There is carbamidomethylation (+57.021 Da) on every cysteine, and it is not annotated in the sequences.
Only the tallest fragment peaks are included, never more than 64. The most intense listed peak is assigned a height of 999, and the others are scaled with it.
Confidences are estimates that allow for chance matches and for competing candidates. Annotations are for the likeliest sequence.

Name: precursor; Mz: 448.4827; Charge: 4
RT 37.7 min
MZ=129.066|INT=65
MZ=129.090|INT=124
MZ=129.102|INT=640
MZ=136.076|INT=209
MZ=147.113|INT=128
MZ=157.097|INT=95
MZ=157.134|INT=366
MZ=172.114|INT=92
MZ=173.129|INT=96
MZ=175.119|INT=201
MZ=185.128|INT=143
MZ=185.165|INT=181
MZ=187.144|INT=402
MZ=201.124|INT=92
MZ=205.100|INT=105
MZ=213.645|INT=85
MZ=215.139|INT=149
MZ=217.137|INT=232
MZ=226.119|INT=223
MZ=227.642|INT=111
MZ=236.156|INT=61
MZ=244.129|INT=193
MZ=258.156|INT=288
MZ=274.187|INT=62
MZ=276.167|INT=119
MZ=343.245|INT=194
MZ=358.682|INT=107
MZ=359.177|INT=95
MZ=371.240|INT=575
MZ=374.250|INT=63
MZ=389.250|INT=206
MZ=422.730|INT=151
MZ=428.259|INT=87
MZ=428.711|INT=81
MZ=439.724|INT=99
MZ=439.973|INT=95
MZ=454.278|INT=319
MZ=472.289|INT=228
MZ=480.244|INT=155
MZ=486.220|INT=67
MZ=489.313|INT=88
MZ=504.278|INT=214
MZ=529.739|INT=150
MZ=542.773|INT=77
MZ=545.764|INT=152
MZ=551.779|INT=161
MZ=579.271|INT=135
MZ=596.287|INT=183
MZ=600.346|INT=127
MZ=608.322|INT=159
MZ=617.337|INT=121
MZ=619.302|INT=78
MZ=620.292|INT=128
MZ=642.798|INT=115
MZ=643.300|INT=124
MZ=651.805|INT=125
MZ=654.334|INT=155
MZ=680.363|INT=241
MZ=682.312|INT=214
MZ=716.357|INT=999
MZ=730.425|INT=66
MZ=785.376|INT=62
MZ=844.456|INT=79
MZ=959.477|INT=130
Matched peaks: 716.36 is y(6) | 371.24 is b(3) | 187.14 is internal TL-CO | 454.28 is b(4)-H2O | 258.16 is b(2) | 472.29 is b(4) | 504.28 is y(4) | 389.25 is y(3) | 175.12 is y(1) | 343.25 is a(3) | 244.13 is y(4)-NH3++ | 596.29 is y(10)++ | 480.24 is y(8)++ | 545.76 is y(9)++ | 422.73 is y(7)++ | 215.14 is internal TL | 959.48 is y(8) | 600.35 is b(5) | 651.81 is y(11)-NH3++ | 276.17 is y(2) | 227.64 is b(4)-H2O++ | 358.68 is y(6)++ | 844.46 is y(7) | 619.30 is y(5)
Peptide matches:
  RTLTQTMDKPDDLTR (confidence 0.99)
Mass error: +1.4 ppm
Bond coverage: 13 of 14
Specificity: one end was not made by the enzyme
Residues the ladder does not order: R1-T2

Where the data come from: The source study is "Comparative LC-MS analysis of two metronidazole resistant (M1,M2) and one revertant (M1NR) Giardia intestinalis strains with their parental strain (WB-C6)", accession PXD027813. The sample was sourced from Giardia lamblia ATCC 50803. Sample conditions: material: trophozoite cells; medium: TYI-S-33; strain: WB-C6; genotype: parental, metronidazole sensitive. The peptides come from proteins digested with trypsin. Instrument used: Q Exactive Plus. Fragmentation used: HCD.